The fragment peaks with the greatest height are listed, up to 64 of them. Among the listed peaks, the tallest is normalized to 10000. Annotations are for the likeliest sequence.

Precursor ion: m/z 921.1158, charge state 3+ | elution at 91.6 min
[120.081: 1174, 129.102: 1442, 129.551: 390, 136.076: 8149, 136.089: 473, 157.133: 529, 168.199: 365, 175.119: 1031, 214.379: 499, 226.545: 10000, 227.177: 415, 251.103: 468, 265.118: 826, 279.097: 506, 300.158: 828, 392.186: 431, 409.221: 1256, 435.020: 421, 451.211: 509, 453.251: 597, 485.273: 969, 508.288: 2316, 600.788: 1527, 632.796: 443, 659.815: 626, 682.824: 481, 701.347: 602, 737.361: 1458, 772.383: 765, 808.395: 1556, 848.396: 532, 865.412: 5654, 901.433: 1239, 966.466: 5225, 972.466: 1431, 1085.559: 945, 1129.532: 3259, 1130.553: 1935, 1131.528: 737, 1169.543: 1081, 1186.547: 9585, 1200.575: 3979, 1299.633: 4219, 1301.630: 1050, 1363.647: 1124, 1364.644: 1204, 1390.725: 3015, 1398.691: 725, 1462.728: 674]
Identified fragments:
mz,ion
1186.547,y11+
136.076,imm Y
865.412,y8+
966.466,y9+
1299.633,y12+
1200.575,b12+
1129.532,y10+
508.288,y4+
808.395,y7+
600.788,b12++
737.361,y6+
972.466,b10+
409.221,y3+
901.433,b9+
1364.644,b13+ isotope
120.081,imm F
1363.647,b13+
1169.543,y11-NH3+
1301.630,y24-NH3++
175.119,y1+
485.273,b5+
1085.559,b11+
300.158,int(ALD)
265.118,int(YT)
772.383,b8+
1398.691,y13+
1462.728,b14+
701.347,b7+
848.396,y8-NH3+
451.211,b9++
279.097,int(DY)
136.089,b3++
251.103,int(DY-CO)
392.186,y3-NH3+
Peptide call: AAKDVSEAEALDYVLGYTGANDVSFR [0.99]
PTMs: none; Molecular formula: C121H185N31O43; Monoisotopic mass: 2760.3243 Da; Mass error: +0.5 ppm; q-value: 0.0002; Precursor neutral mass: 2760.326 Da; Order taken from the database: A1-K3, D4-V5, S6-E7, N21-D22, S24-F25

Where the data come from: Taxon: Fomitopsis pinicola. The enzyme used for digestion was trypsin. The peptides were measured on Orbitrap Exploris 480.